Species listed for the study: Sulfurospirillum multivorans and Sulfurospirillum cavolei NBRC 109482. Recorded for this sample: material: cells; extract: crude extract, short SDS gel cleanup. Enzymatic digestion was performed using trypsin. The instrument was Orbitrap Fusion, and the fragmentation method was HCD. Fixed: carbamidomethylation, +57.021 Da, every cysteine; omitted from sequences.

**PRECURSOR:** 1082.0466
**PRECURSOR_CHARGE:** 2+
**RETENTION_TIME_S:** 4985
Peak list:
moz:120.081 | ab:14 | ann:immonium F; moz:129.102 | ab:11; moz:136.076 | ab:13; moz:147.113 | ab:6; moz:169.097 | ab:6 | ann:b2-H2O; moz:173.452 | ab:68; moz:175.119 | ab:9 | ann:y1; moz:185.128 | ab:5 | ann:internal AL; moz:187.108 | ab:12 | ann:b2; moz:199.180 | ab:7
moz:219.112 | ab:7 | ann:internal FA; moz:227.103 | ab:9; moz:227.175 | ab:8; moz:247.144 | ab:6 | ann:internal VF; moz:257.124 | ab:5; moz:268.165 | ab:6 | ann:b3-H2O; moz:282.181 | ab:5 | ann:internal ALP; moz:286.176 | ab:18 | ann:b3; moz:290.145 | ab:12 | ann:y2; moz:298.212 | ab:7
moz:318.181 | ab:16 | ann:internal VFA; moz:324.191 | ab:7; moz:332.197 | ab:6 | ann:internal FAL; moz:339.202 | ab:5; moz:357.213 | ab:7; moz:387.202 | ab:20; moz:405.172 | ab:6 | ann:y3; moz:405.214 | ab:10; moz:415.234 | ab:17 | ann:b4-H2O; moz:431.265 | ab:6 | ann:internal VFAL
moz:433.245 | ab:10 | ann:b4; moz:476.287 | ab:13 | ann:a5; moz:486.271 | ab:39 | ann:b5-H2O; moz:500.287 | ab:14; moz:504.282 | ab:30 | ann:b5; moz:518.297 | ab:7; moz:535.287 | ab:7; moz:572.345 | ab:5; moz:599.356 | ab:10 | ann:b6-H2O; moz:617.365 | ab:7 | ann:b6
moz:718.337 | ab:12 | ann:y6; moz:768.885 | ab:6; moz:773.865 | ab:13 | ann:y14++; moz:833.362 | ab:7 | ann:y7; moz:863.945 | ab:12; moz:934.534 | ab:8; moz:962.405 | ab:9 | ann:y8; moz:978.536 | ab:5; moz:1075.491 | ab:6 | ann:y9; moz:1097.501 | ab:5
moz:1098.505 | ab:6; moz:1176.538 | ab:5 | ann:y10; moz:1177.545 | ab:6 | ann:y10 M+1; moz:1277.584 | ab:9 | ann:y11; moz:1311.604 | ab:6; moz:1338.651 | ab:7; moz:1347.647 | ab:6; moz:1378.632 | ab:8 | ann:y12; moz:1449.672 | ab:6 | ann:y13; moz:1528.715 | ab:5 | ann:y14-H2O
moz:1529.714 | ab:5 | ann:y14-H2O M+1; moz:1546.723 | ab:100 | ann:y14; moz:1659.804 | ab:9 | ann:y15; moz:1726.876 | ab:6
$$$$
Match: SVVFALPATTTIEDAIEDDR
Chance of being right: 99%
Elemental formula: C94H151N23O35
Theoretical neutral mass: 2162.0743 Da
Precursor error: +2.0 ppm
Explained intensity: 62%
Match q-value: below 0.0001
Neutral mass: 2162.079 Da
Residues whose order the peaks leave open: S1-V2, A15-E17